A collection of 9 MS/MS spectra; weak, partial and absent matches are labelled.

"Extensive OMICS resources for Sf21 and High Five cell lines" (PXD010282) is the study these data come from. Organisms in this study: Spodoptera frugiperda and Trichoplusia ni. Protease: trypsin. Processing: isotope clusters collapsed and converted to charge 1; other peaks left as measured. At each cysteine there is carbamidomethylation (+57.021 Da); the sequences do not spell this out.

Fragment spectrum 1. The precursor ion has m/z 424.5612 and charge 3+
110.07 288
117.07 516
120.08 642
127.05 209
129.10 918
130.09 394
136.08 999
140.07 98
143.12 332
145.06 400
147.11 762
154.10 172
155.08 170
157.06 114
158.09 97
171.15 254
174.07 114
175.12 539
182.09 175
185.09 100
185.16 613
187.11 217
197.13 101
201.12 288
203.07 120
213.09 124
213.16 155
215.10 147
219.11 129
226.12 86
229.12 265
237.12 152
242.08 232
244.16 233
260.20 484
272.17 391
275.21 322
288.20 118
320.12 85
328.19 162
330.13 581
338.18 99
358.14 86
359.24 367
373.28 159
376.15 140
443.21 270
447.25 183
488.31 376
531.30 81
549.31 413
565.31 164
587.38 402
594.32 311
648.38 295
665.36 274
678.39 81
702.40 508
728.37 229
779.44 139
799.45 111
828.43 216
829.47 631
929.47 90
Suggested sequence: no peptide assigned

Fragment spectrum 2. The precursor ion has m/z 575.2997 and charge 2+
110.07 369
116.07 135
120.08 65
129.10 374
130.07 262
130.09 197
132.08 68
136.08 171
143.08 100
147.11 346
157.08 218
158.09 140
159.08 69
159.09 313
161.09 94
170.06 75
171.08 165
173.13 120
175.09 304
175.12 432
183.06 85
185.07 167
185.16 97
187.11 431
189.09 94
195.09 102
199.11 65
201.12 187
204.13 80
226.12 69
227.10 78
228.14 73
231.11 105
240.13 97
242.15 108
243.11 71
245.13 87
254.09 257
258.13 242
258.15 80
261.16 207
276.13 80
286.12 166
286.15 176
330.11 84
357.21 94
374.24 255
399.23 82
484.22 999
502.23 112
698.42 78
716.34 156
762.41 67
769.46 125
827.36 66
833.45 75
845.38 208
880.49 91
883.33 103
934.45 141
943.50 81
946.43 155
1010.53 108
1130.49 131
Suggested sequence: STQAM(+15.99)LQNIK (90%)
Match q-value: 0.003
Protein: Enhanced level of genomic instability 1 (LOC118272414, A0A9R0D8S4)
Species: Spodoptera frugiperda
What each peak is:
110.07 369 none
116.07 135 none
120.08 65 none
129.10 374 y1-H2O+
130.07 262 none
130.09 197 y1-NH3+
132.08 68 none
136.08 171 none
143.08 100 none
147.11 346 y1+
157.08 218 none
158.09 140 none
159.08 69 none
159.09 313 none
161.09 94 a2+
170.06 75 none
171.08 165 b2-H2O+
173.13 120 none
175.09 304 none
175.12 432 none
183.06 85 none
185.07 167 none
185.16 97 none
187.11 431 none
189.09 94 b2+
195.09 102 none
199.11 65 none
201.12 187 none
204.13 80 none
226.12 69 none
227.10 78 none
228.14 73 none
231.11 105 none
240.13 97 none
242.15 108 none
243.11 71 none
245.13 87 none
254.09 257 none
258.13 242 none
258.15 80 none
261.16 207 none
276.13 80 none
286.12 166 none
286.15 176 none
330.11 84 none
357.21 94 y3-NH3+
374.24 255 y3+
399.23 82 none
484.22 999 none
502.23 112 none
698.42 78 y6-CH4SO+
716.34 156 none
762.41 67 y6+
769.46 125 y7-CH4SO+
827.36 66 none
833.45 75 y7+
845.38 208 none
880.49 91 none
883.33 103 none
934.45 141 none
943.50 81 none
946.43 155 none
1010.53 108 none
1130.49 131 none

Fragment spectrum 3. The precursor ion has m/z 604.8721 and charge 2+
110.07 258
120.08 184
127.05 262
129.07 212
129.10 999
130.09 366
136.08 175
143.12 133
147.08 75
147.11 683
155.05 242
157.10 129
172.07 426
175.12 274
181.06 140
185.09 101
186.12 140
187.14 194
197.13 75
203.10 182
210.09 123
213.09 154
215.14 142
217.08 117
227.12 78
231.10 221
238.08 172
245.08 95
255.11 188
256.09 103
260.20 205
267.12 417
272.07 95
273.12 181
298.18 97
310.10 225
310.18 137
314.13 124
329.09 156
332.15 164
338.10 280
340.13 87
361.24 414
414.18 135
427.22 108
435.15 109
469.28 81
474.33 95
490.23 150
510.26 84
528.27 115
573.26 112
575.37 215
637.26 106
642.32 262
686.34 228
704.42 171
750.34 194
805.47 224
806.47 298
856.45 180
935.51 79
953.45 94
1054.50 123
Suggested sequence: none found

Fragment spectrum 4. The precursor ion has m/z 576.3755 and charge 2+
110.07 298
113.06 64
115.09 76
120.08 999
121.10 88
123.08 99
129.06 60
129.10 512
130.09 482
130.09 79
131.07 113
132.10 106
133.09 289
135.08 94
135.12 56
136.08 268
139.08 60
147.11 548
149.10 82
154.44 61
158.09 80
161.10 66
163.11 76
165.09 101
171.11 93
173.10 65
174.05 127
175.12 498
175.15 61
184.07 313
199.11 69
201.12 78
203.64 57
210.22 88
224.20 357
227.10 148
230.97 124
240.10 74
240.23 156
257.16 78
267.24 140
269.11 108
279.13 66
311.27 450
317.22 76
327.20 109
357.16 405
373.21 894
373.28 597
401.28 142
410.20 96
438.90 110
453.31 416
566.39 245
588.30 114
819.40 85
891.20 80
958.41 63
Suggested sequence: no reliable match

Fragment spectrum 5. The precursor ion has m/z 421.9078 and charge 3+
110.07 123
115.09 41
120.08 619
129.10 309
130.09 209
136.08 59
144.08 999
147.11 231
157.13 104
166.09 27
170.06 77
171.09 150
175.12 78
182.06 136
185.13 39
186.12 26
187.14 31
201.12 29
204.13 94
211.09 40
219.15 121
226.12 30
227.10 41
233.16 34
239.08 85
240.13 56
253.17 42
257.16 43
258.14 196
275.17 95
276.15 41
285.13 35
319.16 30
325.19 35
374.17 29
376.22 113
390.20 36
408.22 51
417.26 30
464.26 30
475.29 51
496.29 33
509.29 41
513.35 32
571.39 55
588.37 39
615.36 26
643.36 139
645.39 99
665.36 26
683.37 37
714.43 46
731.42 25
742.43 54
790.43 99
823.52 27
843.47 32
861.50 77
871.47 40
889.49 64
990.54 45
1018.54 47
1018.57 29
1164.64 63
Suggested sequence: VFIRPEFVEK (95%)
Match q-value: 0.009
What each peak is:
110.07 123 none
115.09 41 none
120.08 619 immonium F
129.10 309 y1-H2O+
130.09 209 y1-NH3+
136.08 59 none
144.08 999 none
147.11 231 y1+
157.13 104 none
166.09 27 none
170.06 77 none
171.09 150 none
175.12 78 none
182.06 136 none
185.13 39 none
186.12 26 none
187.14 31 none
201.12 29 none
204.13 94 none
211.09 40 none
219.15 121 a2+
226.12 30 none
227.10 41 none
233.16 34 none
239.08 85 none
240.13 56 none
253.17 42 none
257.16 43 none
258.14 196 y2-H2O+
275.17 95 none
276.15 41 y2+
285.13 35 none
319.16 30 none
325.19 35 none
374.17 29 internal PEF
376.22 113 none
390.20 36 none
408.22 51 none
417.26 30 internal FIR
464.26 30 none
475.29 51 none
496.29 33 internal IRPE
509.29 41 y8++
513.35 32 none
571.39 55 none
588.37 39 none
615.36 26 none
643.36 139 none
645.39 99 none
665.36 26 none
683.37 37 none
714.43 46 a6+
731.42 25 none
742.43 54 b6+
790.43 99 none
823.52 27 none
843.47 32 none
861.50 77 a7+
871.47 40 none
889.49 64 b7+
990.54 45 none
1018.54 47 none
1018.57 29 none
1164.64 63 y9+

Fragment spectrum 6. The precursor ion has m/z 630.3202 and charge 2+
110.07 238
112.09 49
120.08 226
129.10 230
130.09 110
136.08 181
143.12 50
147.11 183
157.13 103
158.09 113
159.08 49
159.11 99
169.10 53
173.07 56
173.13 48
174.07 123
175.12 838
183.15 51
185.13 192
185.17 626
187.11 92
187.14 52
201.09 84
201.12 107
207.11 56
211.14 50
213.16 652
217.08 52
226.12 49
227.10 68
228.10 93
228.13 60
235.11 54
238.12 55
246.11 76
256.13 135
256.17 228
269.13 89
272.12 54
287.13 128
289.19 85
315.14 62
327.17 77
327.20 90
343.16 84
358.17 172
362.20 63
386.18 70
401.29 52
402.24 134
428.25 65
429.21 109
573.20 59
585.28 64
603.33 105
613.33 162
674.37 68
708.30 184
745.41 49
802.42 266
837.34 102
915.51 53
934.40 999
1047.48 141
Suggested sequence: no reliable match

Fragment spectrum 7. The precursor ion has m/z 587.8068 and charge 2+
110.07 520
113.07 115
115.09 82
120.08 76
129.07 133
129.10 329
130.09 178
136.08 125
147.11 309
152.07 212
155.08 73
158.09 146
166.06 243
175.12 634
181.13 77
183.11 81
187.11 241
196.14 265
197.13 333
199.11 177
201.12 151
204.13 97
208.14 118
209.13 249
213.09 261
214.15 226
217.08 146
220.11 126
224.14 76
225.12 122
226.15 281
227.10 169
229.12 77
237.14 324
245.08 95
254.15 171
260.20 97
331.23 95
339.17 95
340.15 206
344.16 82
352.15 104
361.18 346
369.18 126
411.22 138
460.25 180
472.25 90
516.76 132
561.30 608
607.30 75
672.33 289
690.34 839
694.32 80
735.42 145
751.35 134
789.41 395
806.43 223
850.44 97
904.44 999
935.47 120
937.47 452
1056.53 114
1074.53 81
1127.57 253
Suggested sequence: no reliable match

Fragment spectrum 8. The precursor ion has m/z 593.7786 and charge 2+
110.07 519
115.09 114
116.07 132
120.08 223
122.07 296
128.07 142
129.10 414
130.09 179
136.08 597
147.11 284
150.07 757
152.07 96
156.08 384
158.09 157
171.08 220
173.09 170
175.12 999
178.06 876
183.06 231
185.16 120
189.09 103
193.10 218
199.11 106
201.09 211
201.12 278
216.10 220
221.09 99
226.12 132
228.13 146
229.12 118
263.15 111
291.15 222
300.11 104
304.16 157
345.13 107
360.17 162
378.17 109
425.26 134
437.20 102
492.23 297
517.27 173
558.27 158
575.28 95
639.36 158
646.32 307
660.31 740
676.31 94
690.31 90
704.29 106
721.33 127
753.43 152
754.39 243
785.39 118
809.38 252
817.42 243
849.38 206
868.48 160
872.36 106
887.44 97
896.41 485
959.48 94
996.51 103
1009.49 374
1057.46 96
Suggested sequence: no reliable match

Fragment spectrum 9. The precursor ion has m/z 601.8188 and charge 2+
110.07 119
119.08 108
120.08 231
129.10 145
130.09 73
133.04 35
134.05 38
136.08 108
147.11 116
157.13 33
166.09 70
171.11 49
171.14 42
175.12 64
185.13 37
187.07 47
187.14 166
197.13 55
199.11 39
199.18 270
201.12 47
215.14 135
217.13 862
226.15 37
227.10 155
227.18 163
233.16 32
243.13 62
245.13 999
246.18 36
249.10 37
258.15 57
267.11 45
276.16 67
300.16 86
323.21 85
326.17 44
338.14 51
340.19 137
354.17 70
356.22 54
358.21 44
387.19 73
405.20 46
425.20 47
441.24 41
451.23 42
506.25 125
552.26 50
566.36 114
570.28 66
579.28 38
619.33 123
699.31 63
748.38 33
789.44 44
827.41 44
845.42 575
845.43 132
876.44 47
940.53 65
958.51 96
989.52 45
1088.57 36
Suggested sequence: PFIPELTEEK (90%)
What each peak is:
110.07 119 none
119.08 108 none
120.08 231 immonium F
129.10 145 y1-H2O+
130.09 73 y1-NH3+
133.04 35 none
134.05 38 none
136.08 108 none
147.11 116 y1+
157.13 33 none
166.09 70 none
171.11 49 none
171.14 42 none
175.12 64 none
185.13 37 none
187.07 47 none
187.14 166 internal LT-CO
197.13 55 internal LT-H2O
199.11 39 internal PE-CO
199.18 270 none
201.12 47 none
215.14 135 internal LT
217.13 862 a2+
226.15 37 none
227.10 155 internal PE
227.18 163 none
233.16 32 none
243.13 62 internal EL
245.13 999 b2+
246.18 36 none
249.10 37 none
258.15 57 y2-H2O+
267.11 45 none
276.16 67 y2+
300.16 86 none
323.21 85 none
326.17 44 none
338.14 51 none
340.19 137 internal IPE
354.17 70 none
356.22 54 none
358.21 44 b3+
387.19 73 y3-H2O+
405.20 46 y3+
425.20 47 none
441.24 41 internal PELT
451.23 42 none
506.25 125 y4+
552.26 50 none
566.36 114 none
570.28 66 internal PELTE
579.28 38 none
619.33 123 y5+
699.31 63 none
748.38 33 y6+
789.44 44 none
827.41 44 y7-H2O+
845.42 575 y7+
845.43 132 none
876.44 47 none
940.53 65 none
958.51 96 y8+
989.52 45 none
1088.57 36 none